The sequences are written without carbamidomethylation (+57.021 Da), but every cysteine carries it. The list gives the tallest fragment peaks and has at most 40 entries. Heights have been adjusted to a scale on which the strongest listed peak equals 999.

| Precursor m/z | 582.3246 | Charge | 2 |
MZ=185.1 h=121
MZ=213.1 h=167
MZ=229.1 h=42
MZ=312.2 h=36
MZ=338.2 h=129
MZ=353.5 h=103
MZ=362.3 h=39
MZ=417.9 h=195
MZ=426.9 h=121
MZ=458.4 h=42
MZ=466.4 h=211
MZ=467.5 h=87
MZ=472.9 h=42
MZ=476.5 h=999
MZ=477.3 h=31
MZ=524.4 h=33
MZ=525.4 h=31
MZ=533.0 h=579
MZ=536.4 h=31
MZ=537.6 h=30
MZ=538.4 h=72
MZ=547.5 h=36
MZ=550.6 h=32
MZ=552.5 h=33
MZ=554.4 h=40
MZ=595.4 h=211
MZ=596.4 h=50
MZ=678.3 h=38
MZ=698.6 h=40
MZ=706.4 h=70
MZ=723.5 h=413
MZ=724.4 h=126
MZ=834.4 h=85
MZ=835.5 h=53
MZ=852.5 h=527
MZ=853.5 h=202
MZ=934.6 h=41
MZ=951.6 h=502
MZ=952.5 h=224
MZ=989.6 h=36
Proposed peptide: VLVEQEKYR, 0.99
Modifications: none; Molecular formula: C52H86N14O16; Mass error: +0.0 ppm; Share of listed intensity explained: 91%; Bonds covered: 8 of 8; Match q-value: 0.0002; Source protein: Protein EMP47 (EMP47, P43555); Protein's organism: Saccharomyces cerevisiae; Measured neutral mass: 1162.635 Da
Peak annotations: [(338.2, "y2 +YR"), (466.4, "y3 +K"), (595.4, "y4 +E"), (723.5, "y5 +Q"), (362.3, "y5(2+)"), (852.5, "y6 +E"), (426.9, "y6(2+)"), (951.6, "y7 +V"), (476.5, "y7(2+)"), (533.0, "y8(2+) +L"), (213.1, "b2 +VL"), (312.2, "b3 +V"), (698.6, "b6 +EQE"), (989.6, "b8 +KY"), (706.4, "y5-NH3"), (353.5, "y5-H2O(2+)"), (834.4, "y6-H2O"), (417.9, "y6-H2O(2+)"), (934.6, "y7-NH3"), (552.5, "b5-NH3"), (185.1, "a2"), (467.5, "y3+i"), (596.4, "y4+i"), (724.4, "y5+i"), (853.5, "y6+i"), (952.5, "y7+i")]

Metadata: Organism of origin: Saccharomyces cerevisiae. Cryogenic lysis, DSSO crosslinking, GFP-Trap pull-down with stringent urea washes, on-bead reduction, alkylation and trypsin digestion, desalting; nanoLC C18 reversed-phase on LTQ-Orbitrap Velos Pro, positive mode, DDA top-20 CID. The sample: material: cells; treatment: DSSO crosslinking 2.5 mM; extract: GFP-Trap pull-down. The digest was prepared with trypsin. Note that the data were acquired on LTQ Orbitrap Velos with CID fragmentation. MS2 resolution: low (0.5 m/z tolerance).